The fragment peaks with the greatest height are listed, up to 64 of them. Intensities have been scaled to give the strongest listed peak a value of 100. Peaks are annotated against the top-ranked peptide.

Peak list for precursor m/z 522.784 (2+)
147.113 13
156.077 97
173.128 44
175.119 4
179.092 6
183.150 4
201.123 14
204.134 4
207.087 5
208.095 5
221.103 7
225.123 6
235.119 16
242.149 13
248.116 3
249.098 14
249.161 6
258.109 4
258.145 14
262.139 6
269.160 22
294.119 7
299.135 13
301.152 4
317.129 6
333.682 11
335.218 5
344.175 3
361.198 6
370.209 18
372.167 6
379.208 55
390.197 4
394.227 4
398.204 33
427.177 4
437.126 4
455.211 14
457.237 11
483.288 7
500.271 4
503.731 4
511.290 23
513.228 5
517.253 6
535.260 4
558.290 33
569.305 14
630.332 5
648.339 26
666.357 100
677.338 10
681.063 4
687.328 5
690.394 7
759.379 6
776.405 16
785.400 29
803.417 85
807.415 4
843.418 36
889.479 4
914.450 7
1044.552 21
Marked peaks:
mz,ion
156.077,y(1)
269.160,y(2)
569.305,y(5)
666.357,y(6)
333.682,y(6)^2
803.417,y(7)
242.149,b(2)
379.208,b(3)
677.338,b(6)
776.405,b(7)
889.479,b(8)
648.339,y(6)-H2O
785.400,y(7)-H2O
914.450,y(8)-NH3
457.237,y(8)-H2O^2
225.123,b(2)-NH3
361.198,b(3)-H2O
759.379,b(7)-NH3
1044.552,p
235.119,internal HP
299.135,internal PSN
301.152,internal SNV
398.204,internal PSNV
511.290,internal PSNVL
Call: IQHPSNVLH (99%)
Formula: C46H73N15O13
Backbone bonds with an ion: 6 of 8
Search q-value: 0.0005
Protein: Heterogeneous nuclear ribonucleoprotein L (HNRNPL, P14866)
Position in protein: 496-504
Species: Homo sapiens
Termini: one end was not made by the enzyme
Order not fixed by the main ion series: I1-Q2, S5-N6

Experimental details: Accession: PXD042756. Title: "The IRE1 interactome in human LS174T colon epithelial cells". Organism: Homo sapiens. Affinity purification mass spectrometry in LS174T colon epithelial cells compared interaction partners of FLAG-tagged IRE1beta and IRE1alpha against empty-vector control cells. Transgene expression was induced with doxycycline, with three pulldown repeats per condition. The sample: strain: LS174T; material: colon epithelial cell line. Proteins were proteolysed with trypsin. Instrument of acquisition: Q Exactive. Fragment m/z values are singly charged equivalents where a charge could be assigned, and as recorded otherwise.